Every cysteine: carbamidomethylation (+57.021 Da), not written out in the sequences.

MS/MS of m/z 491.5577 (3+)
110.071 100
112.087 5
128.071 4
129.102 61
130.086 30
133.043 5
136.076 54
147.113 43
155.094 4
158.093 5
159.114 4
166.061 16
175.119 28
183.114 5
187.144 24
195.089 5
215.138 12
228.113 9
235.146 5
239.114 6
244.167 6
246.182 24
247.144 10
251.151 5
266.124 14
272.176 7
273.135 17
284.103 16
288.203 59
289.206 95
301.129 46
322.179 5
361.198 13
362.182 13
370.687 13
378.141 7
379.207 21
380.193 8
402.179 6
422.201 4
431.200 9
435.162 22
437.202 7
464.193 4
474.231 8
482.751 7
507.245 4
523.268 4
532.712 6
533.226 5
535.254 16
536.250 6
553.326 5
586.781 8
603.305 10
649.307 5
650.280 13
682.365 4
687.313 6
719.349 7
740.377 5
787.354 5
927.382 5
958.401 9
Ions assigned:
- y1 +R, 175.12
- y4 +HLQ, 553.33
- y5 +E, 682.37
- y8^2 +SYH, 535.25
- y11^2 +GCS, 687.31
- y1-NH3, 158.09
- y7-H2O^2, 482.75
- y10-NH3^2, 650.28
- a2, 129.10
- internal EHL-H2O, 362.18
- internal HLQ, 379.21
- internal EHL, 380.19
- immonium H, 110.07
- immonium R-NH3, 112.09
- immonium C(cam), 133.04
- immonium Y, 136.08
Shortlist:
* VGCSSYHEHLQR: likely, 65%

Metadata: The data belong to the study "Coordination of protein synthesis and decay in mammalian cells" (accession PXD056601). The biological material was derived from Mus musculus. FASP digestion (TCEP reduction, iodoacetamide alkylation, trypsin/LysC), C18 StageTip desalting; nanoLC on 50 cm C18 column, 150 min gradient, Orbitrap Exploris 480, data-dependent HCD acquisition, label-free quantification. Protease for the digest: trypsin. The fragmentation method was HCD, and the measurements were made on Orbitrap Exploris 480.